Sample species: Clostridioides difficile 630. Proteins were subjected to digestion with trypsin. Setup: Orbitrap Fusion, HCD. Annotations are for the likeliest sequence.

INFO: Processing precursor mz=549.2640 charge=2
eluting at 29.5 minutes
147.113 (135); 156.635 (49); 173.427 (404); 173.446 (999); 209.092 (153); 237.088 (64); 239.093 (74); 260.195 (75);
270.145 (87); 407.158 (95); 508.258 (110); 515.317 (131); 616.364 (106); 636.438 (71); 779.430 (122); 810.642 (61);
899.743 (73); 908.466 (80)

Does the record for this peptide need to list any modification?
Yes. What should be reported: acetylation on the N-terminus and oxidation on M1.

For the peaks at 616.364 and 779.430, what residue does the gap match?
A gap of 163.066 fits tyrosine (Y), residue mass 163.063.

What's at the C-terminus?
K = lysine.

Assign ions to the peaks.
147.11	y1
260.20	y2
616.36	y5
779.43	y6
908.47	y7

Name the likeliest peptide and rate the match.
[+42.0106]-M[+15.9949]EYNELLK
Probability: 99%

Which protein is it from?
L-lactate oxidase (CD630_12630, Q18BC8), residues 1 to 8.